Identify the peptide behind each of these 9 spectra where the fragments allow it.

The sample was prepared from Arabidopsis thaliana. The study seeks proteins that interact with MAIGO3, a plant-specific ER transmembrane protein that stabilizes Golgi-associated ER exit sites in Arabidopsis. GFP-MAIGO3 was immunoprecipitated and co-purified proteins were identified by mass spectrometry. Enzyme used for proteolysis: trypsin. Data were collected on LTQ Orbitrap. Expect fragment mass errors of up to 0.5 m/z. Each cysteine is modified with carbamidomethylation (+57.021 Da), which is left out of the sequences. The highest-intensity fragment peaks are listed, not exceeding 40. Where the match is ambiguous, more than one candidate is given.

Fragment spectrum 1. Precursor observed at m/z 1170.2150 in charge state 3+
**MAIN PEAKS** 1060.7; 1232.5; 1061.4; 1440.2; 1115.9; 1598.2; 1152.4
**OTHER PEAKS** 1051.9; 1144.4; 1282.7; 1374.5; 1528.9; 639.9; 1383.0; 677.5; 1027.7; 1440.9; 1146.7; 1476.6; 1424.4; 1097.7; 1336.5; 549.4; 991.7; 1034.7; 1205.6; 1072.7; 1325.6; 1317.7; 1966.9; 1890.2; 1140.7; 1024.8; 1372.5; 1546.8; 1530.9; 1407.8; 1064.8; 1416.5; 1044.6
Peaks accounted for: y6 (677.5); y9 (1034.7); y11++ (639.9); y20++ (1060.7); y23++ (1232.5); y25++ (1325.6); y26++ (1383.0); y27++ (1440.2); y30++ (1598.2); b27++ (1416.5); y10-NH3 (1146.7); b11-H2O (1140.7); b22++ or y21-H2O++ (1115.9)
Shortlist:
#1 SLLSDLDNSVNTEPENSQGSAADEDEISSSLRK isolated at M+1, probability 0.85
Monoisotopic mass: 3506.6132 Da
Cleavages seen: 9 of 32

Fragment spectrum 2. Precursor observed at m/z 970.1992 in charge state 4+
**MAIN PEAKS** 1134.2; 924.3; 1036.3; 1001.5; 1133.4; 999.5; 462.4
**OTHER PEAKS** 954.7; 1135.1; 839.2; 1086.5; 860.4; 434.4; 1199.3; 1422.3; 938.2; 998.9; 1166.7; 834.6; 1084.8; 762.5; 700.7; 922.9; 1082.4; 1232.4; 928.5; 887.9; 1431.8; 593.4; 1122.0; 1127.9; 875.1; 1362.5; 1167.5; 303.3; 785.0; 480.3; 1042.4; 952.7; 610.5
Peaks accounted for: -
Shortlist: unassigned

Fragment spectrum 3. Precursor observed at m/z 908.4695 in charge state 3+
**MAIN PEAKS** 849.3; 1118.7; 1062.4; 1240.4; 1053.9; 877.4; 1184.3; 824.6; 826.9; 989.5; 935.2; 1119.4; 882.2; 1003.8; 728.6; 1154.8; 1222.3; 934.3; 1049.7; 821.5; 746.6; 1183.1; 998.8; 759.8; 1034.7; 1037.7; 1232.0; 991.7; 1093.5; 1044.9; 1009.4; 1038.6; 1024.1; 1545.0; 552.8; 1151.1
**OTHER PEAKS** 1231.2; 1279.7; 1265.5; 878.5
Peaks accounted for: y9++ (552.8); y15++ (849.3); y16++ (877.4); y17++ (934.3); y19++ (1062.4); y20++ (1118.7); y21++ (1183.1); y22+++ (826.9); b22++ (1231.2); b9-NH3 (1009.4); b22-H2O++ (1222.3); b14++ or b6 (728.6)
Shortlist:
#1 LMLELQQLGGTVDGYKNQIDMLSR isolated at M+1, probability 0.85
Monoisotopic mass: 2721.3830 Da
Cleavages seen: 9 of 23

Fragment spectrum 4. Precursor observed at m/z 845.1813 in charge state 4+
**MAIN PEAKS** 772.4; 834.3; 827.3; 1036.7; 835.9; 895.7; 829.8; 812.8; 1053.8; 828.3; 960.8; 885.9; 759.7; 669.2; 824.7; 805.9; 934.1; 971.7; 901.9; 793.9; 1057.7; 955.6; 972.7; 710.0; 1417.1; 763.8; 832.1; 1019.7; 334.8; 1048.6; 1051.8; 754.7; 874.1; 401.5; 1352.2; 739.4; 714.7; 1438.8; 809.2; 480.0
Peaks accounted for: -
Shortlist: unassigned

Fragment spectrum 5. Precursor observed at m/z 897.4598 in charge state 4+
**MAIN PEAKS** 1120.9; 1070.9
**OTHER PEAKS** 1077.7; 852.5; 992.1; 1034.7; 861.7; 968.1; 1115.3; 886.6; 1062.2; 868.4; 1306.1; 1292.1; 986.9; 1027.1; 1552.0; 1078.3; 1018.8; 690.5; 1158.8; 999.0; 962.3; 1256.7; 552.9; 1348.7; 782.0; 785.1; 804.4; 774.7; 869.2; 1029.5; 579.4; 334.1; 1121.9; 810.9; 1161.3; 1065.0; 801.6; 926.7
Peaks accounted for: y18++ (1027.1); y19++ (1070.9); y24+++ (861.7); y27+++ (968.1); y29+++ (1034.7); y30+++ (1077.7); y31+++ (1120.9)
Shortlist:
#1 LIEEEAYGVASNAVSSDDDGIKILELYSKEISK isolated at M+1, probability 0.50
#2 LIEEEAYGVASN(deam)AVSSDDDGIKILELYSKEISK, probability 0.40
Deamidation and a 13C precursor both add about 1 Da.

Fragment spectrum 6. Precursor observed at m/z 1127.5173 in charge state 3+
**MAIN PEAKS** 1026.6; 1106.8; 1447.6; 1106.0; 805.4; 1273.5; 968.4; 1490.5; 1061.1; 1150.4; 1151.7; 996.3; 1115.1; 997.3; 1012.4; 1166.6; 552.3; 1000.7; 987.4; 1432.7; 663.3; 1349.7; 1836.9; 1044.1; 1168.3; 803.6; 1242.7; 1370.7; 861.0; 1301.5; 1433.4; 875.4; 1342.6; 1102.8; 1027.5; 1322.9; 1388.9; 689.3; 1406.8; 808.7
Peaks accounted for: y10 (1150.4); y19++ (996.3); y20++ (1061.1); y22++ (1168.3); y27++ (1432.7); y28++ (1490.5); b13 (1388.9); y21-H2O++ (1102.8); b10-H2O (1026.6); b12-NH3 (1242.7); b13-H2O (1370.7); b22-H2O++ (1106.8); b10-H2O iso1 (1027.5)
Shortlist:
#1 SLLSDLDNSVNTEPENSQGSAADEDEISSSLR isolated at M+1, probability 0.60

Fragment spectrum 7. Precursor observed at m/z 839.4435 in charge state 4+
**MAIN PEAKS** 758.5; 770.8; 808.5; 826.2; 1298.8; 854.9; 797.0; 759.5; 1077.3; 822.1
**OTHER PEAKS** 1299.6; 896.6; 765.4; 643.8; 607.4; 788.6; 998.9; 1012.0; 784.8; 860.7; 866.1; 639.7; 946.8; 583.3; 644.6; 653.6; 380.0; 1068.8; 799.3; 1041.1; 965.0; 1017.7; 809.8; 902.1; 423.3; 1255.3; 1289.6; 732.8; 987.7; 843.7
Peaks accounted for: -
Shortlist: not identified

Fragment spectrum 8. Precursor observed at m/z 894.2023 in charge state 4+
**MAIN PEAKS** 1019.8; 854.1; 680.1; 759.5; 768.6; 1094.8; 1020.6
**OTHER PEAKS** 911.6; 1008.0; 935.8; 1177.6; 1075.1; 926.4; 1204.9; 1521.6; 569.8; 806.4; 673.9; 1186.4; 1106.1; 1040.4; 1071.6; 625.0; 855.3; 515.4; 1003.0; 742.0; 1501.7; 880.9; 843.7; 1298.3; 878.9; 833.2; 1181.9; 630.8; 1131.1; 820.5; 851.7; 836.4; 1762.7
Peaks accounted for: y16++ (854.1); y17++ (935.8); y19++ (1019.8); y19+++ (680.1); y30+++ (1008.0); y32+++ (1094.8); b15++ (768.6); y17-H2O++ (926.4); b15-H2O++ (759.5); b17-H2O++ (843.7)
Shortlist:
#1 QYFLGLEKGLAGSGNPAYPGGPFFNPLGFGKDEK isolated at M+1, probability 0.20
#2 QYFLGLEKGLAGSGNPAYPGGPFFN(deam)PLGFGKDEK, probability 0.15
#3 QYFLGLEKGLAGSGN(deam)PAYPGGPFFNPLGFGKDEK, probability 0.10

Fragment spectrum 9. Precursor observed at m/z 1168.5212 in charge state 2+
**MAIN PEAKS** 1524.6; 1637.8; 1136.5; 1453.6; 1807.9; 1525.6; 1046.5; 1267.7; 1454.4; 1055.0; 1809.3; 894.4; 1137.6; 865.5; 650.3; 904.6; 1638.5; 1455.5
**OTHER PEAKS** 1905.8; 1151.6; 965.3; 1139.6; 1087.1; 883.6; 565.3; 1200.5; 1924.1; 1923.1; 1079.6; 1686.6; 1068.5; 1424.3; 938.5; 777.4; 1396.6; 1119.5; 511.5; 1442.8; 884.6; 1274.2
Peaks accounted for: y6 (650.3); y8 (894.4); y9 (965.3); y10 (1079.6); y11 (1136.5); y12 (1267.7); y13 (1396.6); y14 (1453.6); y15 (1524.6); y16 (1637.8); y18 (1807.9); y18++ (904.6); y21++ (1055.0); b9 (883.6); b12 (1200.5); b15 (1442.8); y11-NH3 (1119.5); y19-NH3 (1905.8); b9-H2O (865.5); b9 iso1 (884.6); y11 iso1 (1137.6); y15 iso1 (1525.6)
Shortlist:
#1 NIGEN(deam)GLLAGEMGNAEDDSTEAK, probability 0.85
Monoisotopic mass: 2335.0122 Da
Cleavages seen: 12 of 22